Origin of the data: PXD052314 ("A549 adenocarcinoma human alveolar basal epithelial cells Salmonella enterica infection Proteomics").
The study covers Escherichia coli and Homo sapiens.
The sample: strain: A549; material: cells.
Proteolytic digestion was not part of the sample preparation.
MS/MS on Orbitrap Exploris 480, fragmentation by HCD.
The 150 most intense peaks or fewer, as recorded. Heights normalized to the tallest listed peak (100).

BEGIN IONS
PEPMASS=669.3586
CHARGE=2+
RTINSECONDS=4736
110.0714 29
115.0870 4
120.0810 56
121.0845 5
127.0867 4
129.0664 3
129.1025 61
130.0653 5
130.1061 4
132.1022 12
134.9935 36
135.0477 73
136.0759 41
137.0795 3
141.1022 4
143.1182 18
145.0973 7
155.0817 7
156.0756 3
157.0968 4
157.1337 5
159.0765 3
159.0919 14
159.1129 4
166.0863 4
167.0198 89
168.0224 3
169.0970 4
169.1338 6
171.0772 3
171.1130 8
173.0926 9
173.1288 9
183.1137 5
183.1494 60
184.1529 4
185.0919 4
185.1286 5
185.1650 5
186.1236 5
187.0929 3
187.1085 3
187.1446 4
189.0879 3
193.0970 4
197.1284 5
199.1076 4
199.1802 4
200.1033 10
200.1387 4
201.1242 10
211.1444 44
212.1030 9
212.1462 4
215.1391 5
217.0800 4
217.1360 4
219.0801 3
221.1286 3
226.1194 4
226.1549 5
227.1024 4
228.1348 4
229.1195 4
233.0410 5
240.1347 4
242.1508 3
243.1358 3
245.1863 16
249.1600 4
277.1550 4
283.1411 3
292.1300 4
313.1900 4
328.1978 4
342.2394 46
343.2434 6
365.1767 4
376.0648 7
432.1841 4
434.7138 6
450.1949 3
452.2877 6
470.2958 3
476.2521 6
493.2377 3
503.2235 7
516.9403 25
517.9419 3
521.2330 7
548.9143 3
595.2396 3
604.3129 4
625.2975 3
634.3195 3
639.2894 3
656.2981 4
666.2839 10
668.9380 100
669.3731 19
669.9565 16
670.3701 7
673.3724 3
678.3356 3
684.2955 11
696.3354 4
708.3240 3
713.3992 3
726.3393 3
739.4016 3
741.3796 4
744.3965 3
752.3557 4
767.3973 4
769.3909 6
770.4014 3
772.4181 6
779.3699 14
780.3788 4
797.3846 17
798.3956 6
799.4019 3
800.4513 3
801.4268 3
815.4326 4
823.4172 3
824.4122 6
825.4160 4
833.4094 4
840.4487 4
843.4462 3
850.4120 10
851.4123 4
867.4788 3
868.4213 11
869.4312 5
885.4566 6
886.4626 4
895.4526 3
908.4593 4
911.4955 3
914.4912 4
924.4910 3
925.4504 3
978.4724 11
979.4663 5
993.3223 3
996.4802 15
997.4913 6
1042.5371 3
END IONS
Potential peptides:
  ATGYGAYLAQPLL (99%)
PTMs: none | Molecular formula: C63H96N14O18 | Share of listed intensity explained: 24% | Bonds covered: 9 of 12 | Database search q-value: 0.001 | Source protein: Proteasome subunit beta type-4 (PSMB4, P28070) | Residues: 183-195 | Neutral mass: 1336.703 Da | Residues the ladder does not order: A1-T2, G3-G5
Interpreted peaks: 132.1022: y1, 136.0759: immonium Y, 137.0795: immonium Y M+1, 145.0973: a2, 155.0817: b2-18, 173.0926: b2, 212.1030: b3-18, 245.1863: y2, 292.1300: int. YGA, 313.1900: int. LAQ, 342.2394: y3, 343.2434: y3 M+1, 432.1841: b5-18, 450.1949: b5, 452.2877: y4-18, 470.2958: y4, 476.2521: int. YLAQ, 493.2377: a6, 503.2235: b6-18, 521.2330: b6, 666.2839: b7-18, 684.2955: b7, 769.3909: a8, 770.4014: a8 M+1, 779.3699: b8-18, 780.3788: b8-18 M+1, 797.3846: b8, 800.4513: y7-17, 850.4120: b9-18, 851.4123: b9-18 M+1, 868.4213: b9, 869.4312: b9 M+1, 978.4724: b10-18, 996.4802: b10, 997.4913: b10 M+1